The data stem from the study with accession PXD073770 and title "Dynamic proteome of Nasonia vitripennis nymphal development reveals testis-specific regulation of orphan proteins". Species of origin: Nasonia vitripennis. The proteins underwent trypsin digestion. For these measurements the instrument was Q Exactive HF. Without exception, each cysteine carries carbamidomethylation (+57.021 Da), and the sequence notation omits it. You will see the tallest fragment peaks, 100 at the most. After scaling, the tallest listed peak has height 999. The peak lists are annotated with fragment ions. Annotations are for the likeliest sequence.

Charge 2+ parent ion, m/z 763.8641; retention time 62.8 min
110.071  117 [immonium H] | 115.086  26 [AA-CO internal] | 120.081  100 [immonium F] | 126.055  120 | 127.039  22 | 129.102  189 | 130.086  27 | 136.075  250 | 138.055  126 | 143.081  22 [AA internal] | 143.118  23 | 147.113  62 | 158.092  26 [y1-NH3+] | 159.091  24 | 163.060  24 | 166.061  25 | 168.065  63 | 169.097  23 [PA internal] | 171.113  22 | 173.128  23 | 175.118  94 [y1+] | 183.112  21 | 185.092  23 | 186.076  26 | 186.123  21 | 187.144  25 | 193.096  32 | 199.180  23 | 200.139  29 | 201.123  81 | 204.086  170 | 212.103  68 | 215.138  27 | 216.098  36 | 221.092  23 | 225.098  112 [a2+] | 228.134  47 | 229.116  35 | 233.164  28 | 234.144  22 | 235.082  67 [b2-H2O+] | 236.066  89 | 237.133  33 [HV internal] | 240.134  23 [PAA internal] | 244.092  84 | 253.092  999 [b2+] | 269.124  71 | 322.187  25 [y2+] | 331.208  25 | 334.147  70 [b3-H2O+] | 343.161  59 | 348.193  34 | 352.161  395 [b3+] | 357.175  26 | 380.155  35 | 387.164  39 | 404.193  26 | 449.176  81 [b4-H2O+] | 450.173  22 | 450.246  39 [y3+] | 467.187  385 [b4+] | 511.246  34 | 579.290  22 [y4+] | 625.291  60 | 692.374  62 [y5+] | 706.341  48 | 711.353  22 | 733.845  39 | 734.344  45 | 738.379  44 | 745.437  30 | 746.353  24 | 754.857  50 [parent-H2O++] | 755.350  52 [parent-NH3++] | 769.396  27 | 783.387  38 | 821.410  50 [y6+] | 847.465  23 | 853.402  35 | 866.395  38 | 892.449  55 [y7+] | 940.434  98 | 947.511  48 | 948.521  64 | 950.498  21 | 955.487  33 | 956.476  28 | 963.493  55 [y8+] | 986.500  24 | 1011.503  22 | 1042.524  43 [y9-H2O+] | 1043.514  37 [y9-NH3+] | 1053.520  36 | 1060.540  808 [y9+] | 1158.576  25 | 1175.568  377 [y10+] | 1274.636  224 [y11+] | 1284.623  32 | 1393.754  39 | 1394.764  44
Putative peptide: DHVDPAAELEQFR
Estimated confidence: high, 99%
Intensity explained: 58%
Bonds covered: 11 of 12
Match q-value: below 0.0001
Measured neutral mass: 1525.714 Da